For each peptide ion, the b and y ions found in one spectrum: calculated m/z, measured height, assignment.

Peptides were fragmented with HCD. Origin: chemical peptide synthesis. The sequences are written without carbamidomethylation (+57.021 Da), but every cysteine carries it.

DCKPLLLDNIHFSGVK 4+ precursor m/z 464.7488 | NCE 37
147.113 ... 60% y1
246.181 ... 10% y2
269.155 ... 2% y5(2+)
276.065 ... 35% b2
303.203 ... 15% y3
307.652 ... 2% b5(2+)
337.685 ... 21% y6(2+)
390.235 ... 50% y4
394.227 ... 9% y7(2+)
404.160 ... 8% b3
451.248 ... 15% y8(2+)
501.213 ... 16% b4
508.762 ... 31% y9(2+)
537.303 ... 69% y5
565.304 ... 30% y10(2+)
614.297 ... 26% b5
621.846 ... 3% y11(2+)
674.362 ... 100% y6
727.381 ... 10% b6
787.446 ... 18% y7
901.489 ... 14% y8
955.492 ... 3% b8
1016.516 ... 24% y9
1129.600 ... 6% y10
1242.684 ... 2% y11

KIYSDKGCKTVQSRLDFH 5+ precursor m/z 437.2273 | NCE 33
156.077 ... 100% y1
242.186 ... 2% b2
303.145 ... 35% y2
334.510 ... 1% y8(3+)
368.193 ... 2% y9(3+)
387.698 ... 5% y6(2+)
396.716 ... 1% b7(2+)
405.250 ... 1% b3
410.891 ... 1% y10(3+)
418.172 ... 2% y3
451.728 ... 15% y7(2+)
464.235 ... 3% y11(3+)
476.731 ... 1% b8(2+)
483.242 ... 8% y12(3+)
499.257 ... 1% b13(3+)
501.262 ... 15% y8(2+)
525.940 ... 9% y13(3+)
531.256 ... 1% y4
540.779 ... 1% b9(2+)
551.786 ... 9% y9(2+)
564.283 ... 6% y14(3+)
591.303 ... 2% b10(2+)
593.293 ... 16% y15(3+)
607.309 ... 3% b5
615.833 ... 4% y10(2+)
647.648 ... 7% y16(3+)
687.357 ... 1% y5
695.848 ... 2% y11(2+)
724.359 ... 5% y12(2+)
748.382 ... 1% b13(2+)
774.389 ... 4% y6
788.407 ... 2% y13(2+)
845.920 ... 1% y14(2+)
889.436 ... 1% y15(2+)
902.448 ... 5% y7
952.456 ... 1% b8
1001.516 ... 1% y8
1102.564 ... 2% y9

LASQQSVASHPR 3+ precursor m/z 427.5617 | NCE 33
175.119 ... 7% y1
185.128 ... 34% b2
205.119 ... 4% y3(2+)
248.635 ... 3% y4(2+)
272.172 ... 52% y2
284.154 ... 9% y5(2+)
333.688 ... 4% y6(2+)
377.204 ... 8% y7(2+)
400.219 ... 2% b4
409.231 ... 19% y3
441.233 ... 7% y8(2+)
496.263 ... 59% y4
505.257 ... 2% b10(2+)
505.262 ... 2% y9(2+)
528.278 ... 2% b5
548.778 ... 16% y10(2+)
567.300 ... 100% y5
584.297 ... 12% y11(2+)
615.310 ... 2% b6
666.368 ... 32% y6
753.400 ... 65% y7
881.459 ... 46% y8
1009.506 ... 2% b10
1009.517 ... 2% y9

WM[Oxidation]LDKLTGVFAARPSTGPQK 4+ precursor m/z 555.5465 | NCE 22
147.113 ... 3% y1
334.122 ... 18% b2
387.212 ... 18% y11(3+)
402.210 ... 3% b6(2+)
420.235 ... 4% y12(3+)
439.242 ... 3% y13(3+)
447.206 ... 3% b3
452.733 ... 13% b7(2+)
471.262 ... 10% y9(2+)
472.925 ... 7% y14(3+)
481.244 ... 3% b8(2+)
502.603 ... 2% b13(3+)
506.780 ... 31% y10(2+)
510.619 ... 3% y15(3+)
530.293 ... 3% y5
530.778 ... 20% b9(2+)
553.318 ... 4% y16(3+)
562.233 ... 2% b4
580.315 ... 100% y11(2+)
591.660 ... 8% y17(3+)
604.313 ... 4% b10(2+)
617.325 ... 2% y6
629.355 ... 65% y18(3+)
629.849 ... 8% y12(2+)
639.831 ... 2% b11(2+)
658.359 ... 44% y13(2+)
678.366 ... 34% y19(3+)
690.328 ... 4% b5
691.691 ... 5% b19(3+)
708.883 ... 22% y14(2+)
714.378 ... 2% y7
765.425 ... 4% y15(2+)
803.412 ... 3% b6
904.460 ... 2% b7
961.481 ... 3% b8
1060.550 ... 3% b9

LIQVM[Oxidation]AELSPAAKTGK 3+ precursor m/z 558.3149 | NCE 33
147.113 ... 13% y1
204.134 ... 7% y2
227.175 ... 43% b2
305.182 ... 17% y3
336.706 ... 70% y7(2+)
355.234 ... 22% b3
380.222 ... 16% y8(2+)
433.277 ... 13% y4
436.764 ... 3% y9(2+)
454.302 ... 9% b4
501.285 ... 4% y10(2+)
504.314 ... 17% y5
536.803 ... 9% y11(2+)
575.351 ... 19% y6
601.338 ... 9% b5
610.321 ... 17% y12(2+)
659.855 ... 17% y13(2+)
672.404 ... 100% y7
723.885 ... 17% y14(2+)
759.436 ... 46% y8
780.427 ... 10% y15(2+)
801.417 ... 18% b7
872.520 ... 22% y9
914.502 ... 2% b8
1001.563 ... 10% y10
1072.600 ... 16% y11
1219.635 ... 8% y12

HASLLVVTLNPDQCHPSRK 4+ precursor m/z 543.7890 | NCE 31
147.113 ... 16% y1
209.103 ... 8% b2
296.135 ... 5% b3
311.190 ... 9% b6(2+)
360.724 ... 8% b7(2+)
375.514 ... 5% y9(3+)
409.219 ... 15% b4
411.248 ... 16% b8(2+)
456.727 ... 9% y7(2+)
487.299 ... 21% y4
514.241 ... 9% y8(2+)
522.303 ... 63% b5
562.767 ... 100% y9(2+)
619.788 ... 74% y10(2+)
621.372 ... 77% b6
624.358 ... 10% y5
676.330 ... 31% y11(2+)
694.880 ... 6% b13(2+)
720.440 ... 19% b7
726.854 ... 49% y12(2+)
776.388 ... 23% y13(2+)
821.488 ... 10% b8
912.447 ... 7% y7
1124.527 ... 7% y9

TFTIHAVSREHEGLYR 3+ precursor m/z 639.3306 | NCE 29
175.119 ... 9% y1
249.123 ... 21% b2
350.171 ... 16% b3
463.255 ... 2% b4
508.288 ... 9% y4
571.801 ... 2% b10(2+)
573.786 ... 9% y9(2+)
600.314 ... 9% b5
623.320 ... 19% y10(2+)
637.330 ... 4% y5
640.331 ... 64% b11(2+)
658.839 ... 60% y11(2+)
671.351 ... 2% b6
704.852 ... 2% b12(2+)
727.368 ... 100% y12(2+)
733.363 ... 2% b13(2+)
774.389 ... 3% y6
783.910 ... 31% y13(2+)
834.434 ... 76% y14(2+)
903.432 ... 2% y7
907.968 ... 3% y15(2+)

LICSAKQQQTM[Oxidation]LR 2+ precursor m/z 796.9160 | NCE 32
175.119 ... 22% y1
227.175 ... 26% b2
288.203 ... 8% y2
387.206 ... 27% b3
524.782 ... 7% y8(2+)
536.286 ... 7% y4
603.817 ... 11% y10(2+)
664.345 ... 12% y5
683.832 ... 100% y11(2+)
740.374 ... 25% y12(2+)
792.403 ... 38% y6
801.429 ... 10% b7
920.462 ... 69% y7
1048.557 ... 36% y8
1119.594 ... 19% y9
1206.626 ... 27% y10

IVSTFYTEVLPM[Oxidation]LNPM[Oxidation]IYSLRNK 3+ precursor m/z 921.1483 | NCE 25
213.160 ... 45% b2
300.192 ... 15% b3
804.915 ... 100% y13(2+)
861.458 ... 41% y14(2+)
910.992 ... 34% y15(2+)
975.513 ... 27% y16(2+)
1026.037 ... 65% y17(2+)
1040.530 ... 16% b9
1040.556 ... 16% y8
1107.568 ... 55% y18(2+)
1181.103 ... 27% y19(2+)
1231.627 ... 13% y20(2+)
1275.143 ... 74% y21(2+)
1608.824 ... 14% y13

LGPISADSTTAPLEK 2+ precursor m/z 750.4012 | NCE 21
147.113 ... 4% y1
171.113 ... 1% b2
268.166 ... 11% b3
276.155 ... 3% y2
381.250 ... 17% b4
389.239 ... 1% y3
468.282 ... 11% b5
486.292 ... 43% y4
539.319 ... 10% b6
557.329 ... 8% y5
616.822 ... 1% y12(2+)
654.346 ... 8% b7
658.377 ... 7% y6
665.348 ... 100% y13(2+)
693.859 ... 20% y14(2+)
759.425 ... 6% y7
842.425 ... 2% b9
846.457 ... 10% y8
943.473 ... 2% b10
961.484 ... 16% y9
1014.510 ... 10% b11
1032.521 ... 19% y10
1111.563 ... 1% b12
1119.553 ... 34% y11
1224.647 ... 1% b13
1232.637 ... 2% y12
1329.690 ... 1% y13
1353.690 ... 2% b14
1386.711 ... 1% y14

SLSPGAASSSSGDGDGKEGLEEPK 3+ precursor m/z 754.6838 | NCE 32
147.113 ... 9% y1
201.123 ... 77% b2
244.166 ... 100% y2
288.155 ... 27% b3
373.208 ... 7% y3
465.251 ... 3% y8(2+)
493.761 ... 20% y9(2+)
502.251 ... 8% y4
551.275 ... 3% y10(2+)
579.786 ... 24% y11(2+)
615.335 ... 2% y5
637.299 ... 10% y12(2+)
665.810 ... 10% y13(2+)
672.356 ... 20% y6
709.326 ... 17% y14(2+)
752.842 ... 18% y15(2+)
796.358 ... 29% y16(2+)
801.399 ... 24% y7
839.874 ... 56% y17(2+)
875.392 ... 44% y18(2+)
910.911 ... 24% y19(2+)
929.494 ... 3% y8
939.422 ... 46% y20(2+)
986.515 ... 22% y9
987.948 ... 58% y21(2+)
1031.464 ... 19% y22(2+)
1101.542 ... 5% y10
1158.564 ... 25% y11
1273.591 ... 8% y12
1330.612 ... 10% y13
1417.644 ... 7% y14
1504.676 ... 6% y15
1591.708 ... 3% y16
1678.740 ... 4% y17

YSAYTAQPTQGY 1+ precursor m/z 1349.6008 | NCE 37
182.081 ... 100% y1
239.103 ... 23% y2
251.103 ... 36% b2
322.140 ... 84% b3
367.161 ... 45% y3
468.209 ... 26% y4
565.262 ... 72% y5
586.251 ... 36% b5
657.288 ... 22% b6

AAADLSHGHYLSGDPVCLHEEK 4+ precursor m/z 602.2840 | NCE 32
143.081 ... 62% b2
147.113 ... 17% y1
214.119 ... 6% b3
276.155 ... 12% y2
328.174 ... 2% y5(2+)
329.146 ... 9% b4
405.198 ... 9% y3
408.189 ... 12% y6(2+)
430.704 ... 9% b9(2+)
457.724 ... 2% y7(2+)
498.232 ... 11% b15(3+)
506.250 ... 100% y8(2+)
512.236 ... 13% b10(2+)
542.257 ... 29% y4
563.763 ... 4% y9(2+)
568.778 ... 6% b11(2+)
592.274 ... 11% y10(2+)
612.294 ... 3% b12(2+)
626.625 ... 3% y16(3+)
635.790 ... 15% y11(2+)
655.341 ... 19% y5
655.635 ... 6% y17(3+)
666.321 ... 2% b7
692.332 ... 7% y12(2+)
693.330 ... 7% y18(3+)
698.318 ... 48% b14(2+)
723.342 ... 4% b8
731.672 ... 10% y19(3+)
746.844 ... 7% b15(2+)
755.352 ... 19% y20(3+)
773.864 ... 4% y13(2+)
779.031 ... 3% y21(3+)
796.379 ... 4% b16(2+)
815.372 ... 63% y6
842.393 ... 5% y14(2+)
860.401 ... 9% b9
870.904 ... 4% y15(2+)
914.440 ... 13% y7
939.434 ... 4% y16(2+)
982.950 ... 3% y17(2+)
1011.493 ... 41% y8
1023.464 ... 2% b10
1039.492 ... 3% y18(2+)
1097.005 ... 2% y19(2+)
1126.520 ... 2% y9
1183.541 ... 13% y10
1270.573 ... 12% y11
1383.657 ... 3% y12
1395.629 ... 2% b14

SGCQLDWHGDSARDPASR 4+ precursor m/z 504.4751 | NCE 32
145.061 ... 35% b2
175.119 ... 23% y1
305.091 ... 22% b3
390.187 ... 47% y11(3+)
430.241 ... 93% y4
452.213 ... 74% y12(3+)
487.736 ... 7% y9(2+)
490.555 ... 49% y13(3+)
516.247 ... 100% y10(2+)
528.250 ... 79% y14(3+)
570.936 ... 29% y15(3+)
584.776 ... 62% y11(2+)
624.280 ... 39% y16(3+)
643.287 ... 29% y17(3+)
677.816 ... 30% y12(2+)
735.329 ... 45% y13(2+)
791.871 ... 27% y14(2+)